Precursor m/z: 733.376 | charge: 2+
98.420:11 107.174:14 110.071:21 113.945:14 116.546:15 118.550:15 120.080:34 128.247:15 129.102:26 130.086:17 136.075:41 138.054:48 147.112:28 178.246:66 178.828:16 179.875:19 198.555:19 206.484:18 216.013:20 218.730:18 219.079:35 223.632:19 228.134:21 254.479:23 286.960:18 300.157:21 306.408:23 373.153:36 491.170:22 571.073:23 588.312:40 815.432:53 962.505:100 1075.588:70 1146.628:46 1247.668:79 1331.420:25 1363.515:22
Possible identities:
#1 AM(+15.99)TALFNIINGER, 0.99
PTMs: oxidation on M2; Elemental formula: C63H104N18O20S; Calculated monoisotopic mass: 1464.7395 Da; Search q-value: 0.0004; Measured neutral mass: 1464.737 Da; Order not fixed by the main ion series: A1-M2, N7-I8, I9-R13
Assignments: 120.08 (imm F) | 219.08 (b2) | 228.13 (internal NI) | 373.15 (b4-H2O) | 588.31 (y5) | 815.43 (y7) | 962.51 (y8) | 1075.59 (y9) | 1146.63 (y10) | 1247.67 (y11)

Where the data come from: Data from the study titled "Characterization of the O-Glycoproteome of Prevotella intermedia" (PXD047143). The sample derives from Prevotella intermedia ATCC 25611 = DSM 20706. Sample conditions: strain: ATCC 25611. Enzyme: trypsin. MS instrument: Orbitrap Fusion Lumos.